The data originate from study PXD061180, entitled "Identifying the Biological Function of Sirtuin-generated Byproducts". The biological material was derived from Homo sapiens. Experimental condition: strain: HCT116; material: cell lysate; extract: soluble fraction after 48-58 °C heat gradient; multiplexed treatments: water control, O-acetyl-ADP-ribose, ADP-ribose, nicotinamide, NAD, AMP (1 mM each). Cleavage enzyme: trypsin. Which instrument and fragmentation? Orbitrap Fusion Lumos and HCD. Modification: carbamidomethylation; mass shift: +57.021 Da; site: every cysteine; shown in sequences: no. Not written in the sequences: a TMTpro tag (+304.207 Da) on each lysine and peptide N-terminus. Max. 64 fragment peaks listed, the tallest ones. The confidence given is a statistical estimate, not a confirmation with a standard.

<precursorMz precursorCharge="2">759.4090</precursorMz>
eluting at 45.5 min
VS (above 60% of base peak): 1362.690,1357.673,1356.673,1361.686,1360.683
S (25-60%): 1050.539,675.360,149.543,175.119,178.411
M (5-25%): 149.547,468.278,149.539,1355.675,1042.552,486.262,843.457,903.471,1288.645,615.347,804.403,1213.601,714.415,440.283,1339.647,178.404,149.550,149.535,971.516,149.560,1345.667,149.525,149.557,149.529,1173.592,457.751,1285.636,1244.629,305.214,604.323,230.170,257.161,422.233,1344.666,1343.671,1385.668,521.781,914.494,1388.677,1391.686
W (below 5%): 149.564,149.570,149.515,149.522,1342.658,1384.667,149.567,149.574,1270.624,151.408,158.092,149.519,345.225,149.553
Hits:
#1 YFVEAGAMAVR (prob. 0.99)
Modifications: only the fixed ones | Elemental formula: C63[13C]7H109N15[15N]2O18S | Error: +0.1 ppm | Share of listed intensity explained: 26% | Bonds covered: 10 of 10 | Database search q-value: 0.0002 | Source protein: T-complex protein 1 subunit alpha (TCP1, P17987) | Location: 299-309 | Taxon: Homo sapiens | Observed mass: 1516.803 Da
What each peak is:
ion	m/z
y1-NH3	158.092
y1	175.119
y2-NH3	257.161
cleaved tag	305.214
y3	345.225
a1	440.283
b1	468.278
y6	604.323
b2	615.347
y7	675.360
b3	714.415
y8	804.403
b4	843.457
y9	903.471
b5	914.494
b6	971.516
b7	1042.552
y10	1050.539
b8	1173.592
b9	1244.629